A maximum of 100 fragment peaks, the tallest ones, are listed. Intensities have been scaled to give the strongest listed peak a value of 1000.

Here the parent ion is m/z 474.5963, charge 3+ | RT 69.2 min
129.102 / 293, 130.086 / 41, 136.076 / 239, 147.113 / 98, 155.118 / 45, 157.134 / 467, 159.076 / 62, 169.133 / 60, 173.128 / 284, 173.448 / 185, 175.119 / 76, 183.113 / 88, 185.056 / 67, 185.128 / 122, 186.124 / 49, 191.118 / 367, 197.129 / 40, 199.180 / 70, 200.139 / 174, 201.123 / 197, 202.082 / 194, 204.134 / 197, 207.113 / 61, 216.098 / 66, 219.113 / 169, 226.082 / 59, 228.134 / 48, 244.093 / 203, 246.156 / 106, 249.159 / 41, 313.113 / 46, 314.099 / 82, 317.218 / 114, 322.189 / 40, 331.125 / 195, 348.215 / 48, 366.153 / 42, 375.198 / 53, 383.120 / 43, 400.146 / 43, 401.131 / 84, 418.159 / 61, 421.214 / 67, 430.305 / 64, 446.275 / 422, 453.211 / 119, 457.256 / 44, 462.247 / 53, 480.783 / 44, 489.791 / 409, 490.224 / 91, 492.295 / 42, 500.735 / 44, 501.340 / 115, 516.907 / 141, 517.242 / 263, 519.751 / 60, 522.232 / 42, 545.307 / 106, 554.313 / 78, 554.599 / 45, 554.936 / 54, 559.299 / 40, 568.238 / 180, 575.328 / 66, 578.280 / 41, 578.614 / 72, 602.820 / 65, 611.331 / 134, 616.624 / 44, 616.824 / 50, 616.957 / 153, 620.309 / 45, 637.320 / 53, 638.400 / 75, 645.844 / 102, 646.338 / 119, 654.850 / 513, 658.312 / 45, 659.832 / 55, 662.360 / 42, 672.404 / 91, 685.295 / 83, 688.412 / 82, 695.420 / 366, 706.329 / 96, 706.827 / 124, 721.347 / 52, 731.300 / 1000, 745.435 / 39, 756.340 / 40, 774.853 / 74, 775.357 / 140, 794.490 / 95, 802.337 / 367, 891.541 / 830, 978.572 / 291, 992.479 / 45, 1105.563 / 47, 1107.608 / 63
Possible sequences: {"ISNESPVGHALLGK": 0.99}
Formula: C62H104N18O20; Mass error: -0.3 ppm; Matched intensity: 45%; Species: [Clostridium] asparagiforme
Peak identities:
* 129.102 = y1-H2O
* 130.086 = y1-NH3
* 147.113 = y1
* 173.128 = a2
* 183.113 = b2-H2O
* 186.124 = y2-H2O
* 201.123 = b2
* 204.134 = y2
* 313.113 = int. SNE-H2O
* 317.218 = y3
* 322.189 = int. HAL
* 331.125 = int. SNE
* 348.215 = y7++
* 418.159 = int. SNES
* 430.305 = y4
* 446.275 = y9++
* 462.247 = int. PVGHA
* 480.783 = y10-H2O++
* 489.791 = y10++
* 501.340 = y5
* 545.307 = y11-H2O++
* 554.313 = y11++
* 575.328 = int. PVGHAL
* 602.820 = y12-NH3++
* 611.331 = y12++
* 638.400 = y6
* 645.844 = y13-H2O++
* 646.338 = y13-NH3++
* 654.850 = y13++
* 695.420 = y7
* 794.490 = y8
* 891.541 = y9
* 978.572 = y10
* 992.479 = b10
* 1105.563 = b11
* 1107.608 = y11

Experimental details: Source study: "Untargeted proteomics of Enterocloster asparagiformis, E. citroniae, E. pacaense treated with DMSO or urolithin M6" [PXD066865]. Study of urolithin metabolism by gut Enterocloster species. Cultures of E. asparagiformis, E. citroniae and E. pacaense were treated with urolithin M6 or DMSO vehicle, and untargeted proteomics was used to find proteins induced by the urolithin, leading to a 10-hydroxy urolithin dehydroxylase operon (uxd). The sample: material: cell lysate; treatment: vehicle (DMSO); time: 4 h. The sample was digested using trypsin. Data acquired on Orbitrap Fusion.